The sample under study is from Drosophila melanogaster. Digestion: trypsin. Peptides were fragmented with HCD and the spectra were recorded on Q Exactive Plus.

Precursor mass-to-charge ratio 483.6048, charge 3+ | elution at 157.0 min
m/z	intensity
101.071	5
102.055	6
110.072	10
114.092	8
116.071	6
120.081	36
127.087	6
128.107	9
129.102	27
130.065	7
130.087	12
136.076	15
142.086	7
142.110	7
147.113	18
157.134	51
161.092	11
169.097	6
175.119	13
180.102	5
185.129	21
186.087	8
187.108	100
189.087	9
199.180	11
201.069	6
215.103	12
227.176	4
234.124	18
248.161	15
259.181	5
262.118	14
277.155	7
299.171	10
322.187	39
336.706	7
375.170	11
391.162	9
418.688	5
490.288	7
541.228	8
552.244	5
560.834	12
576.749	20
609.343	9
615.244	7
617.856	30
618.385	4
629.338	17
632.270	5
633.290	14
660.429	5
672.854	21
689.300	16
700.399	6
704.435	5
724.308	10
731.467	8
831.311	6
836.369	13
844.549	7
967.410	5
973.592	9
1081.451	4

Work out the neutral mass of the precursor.
Taking the proton mass 1.00728 off the m/z and then multiplying by 3 gives 1447.793 Da.

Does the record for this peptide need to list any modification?
None.

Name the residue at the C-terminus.
K = lysine.

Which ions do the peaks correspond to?
102.06: Imm-E
116.07: y2-NH3 2+
120.08: Imm-F
129.10: y1-H2O
130.09: y1-NH3
147.11: y1
180.10: y3-H2O 2+
187.11: a2
215.10: b2
248.16: y2
391.16: int. NFE
490.29: y4
560.83: y9 2+
609.34: y10-NH3 2+
617.86: y10 2+
618.39: y5
731.47: y6
844.55: y7
973.59: y8

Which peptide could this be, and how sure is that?
DVNFELIKIETK
Reliability: firm, 99%
Probably mixed in: ALIANMFHDDFR (3+, m/z 483.90): y1 175.12, b2 185.13, y2 322.19, y4 552.24, y5 689.30, y6 836.37, y7 967.41, y8 1081.45